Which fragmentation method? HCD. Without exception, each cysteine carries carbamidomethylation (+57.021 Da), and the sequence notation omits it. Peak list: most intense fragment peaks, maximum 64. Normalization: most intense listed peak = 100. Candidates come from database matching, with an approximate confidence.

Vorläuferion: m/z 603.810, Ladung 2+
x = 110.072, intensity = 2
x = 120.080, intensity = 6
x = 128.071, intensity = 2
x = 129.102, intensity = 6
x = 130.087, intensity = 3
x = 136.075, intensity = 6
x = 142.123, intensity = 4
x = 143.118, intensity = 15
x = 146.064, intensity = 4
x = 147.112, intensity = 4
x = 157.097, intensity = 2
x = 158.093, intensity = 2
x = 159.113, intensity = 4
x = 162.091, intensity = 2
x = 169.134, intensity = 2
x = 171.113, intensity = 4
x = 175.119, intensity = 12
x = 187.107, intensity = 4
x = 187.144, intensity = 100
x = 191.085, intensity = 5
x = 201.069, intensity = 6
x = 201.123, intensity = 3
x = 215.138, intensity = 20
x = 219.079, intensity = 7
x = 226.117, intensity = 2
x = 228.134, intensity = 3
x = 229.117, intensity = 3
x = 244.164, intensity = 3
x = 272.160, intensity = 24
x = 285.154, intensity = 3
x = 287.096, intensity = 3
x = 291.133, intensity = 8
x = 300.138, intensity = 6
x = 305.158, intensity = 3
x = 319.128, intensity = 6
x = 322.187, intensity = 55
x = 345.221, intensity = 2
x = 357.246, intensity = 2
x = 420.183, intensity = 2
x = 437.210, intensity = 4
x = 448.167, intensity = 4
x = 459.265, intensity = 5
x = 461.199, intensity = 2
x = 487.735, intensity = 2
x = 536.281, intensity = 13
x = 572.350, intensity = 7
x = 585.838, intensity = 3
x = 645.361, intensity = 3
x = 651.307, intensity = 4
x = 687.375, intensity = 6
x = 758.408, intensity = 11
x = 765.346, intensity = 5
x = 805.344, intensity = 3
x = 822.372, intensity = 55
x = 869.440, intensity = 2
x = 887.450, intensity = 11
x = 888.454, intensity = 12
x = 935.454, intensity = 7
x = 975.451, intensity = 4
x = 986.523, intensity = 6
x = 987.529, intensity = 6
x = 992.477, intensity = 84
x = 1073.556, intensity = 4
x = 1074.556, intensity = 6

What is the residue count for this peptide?
Number of residues: 11.

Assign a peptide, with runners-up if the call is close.
1. TIGIGNDVDFR | almost certain

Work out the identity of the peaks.
imm F at 120.080 | IG-CO internal at 143.118 | y1-NH3 at 158.093 | IG internal at 171.113 | y1 at 175.119 | a2 at 187.144 | b2 at 215.138 | GIG internal at 228.134 | a3 at 244.164 | b3 at 272.160 | IGN internal at 285.154 | GND internal at 287.096 | y2-NH3 at 305.158 | y2 at 322.187 | y3-NH3 at 420.183 | y3 at 437.210 | y9-H2O^2 at 487.735 | y4 at 536.281 | y5 at 651.307 | y6 at 765.346 | y7-NH3 at 805.344 | y7 at 822.372 | y8 at 935.454 | y9-NH3 at 975.451 | y9 at 992.477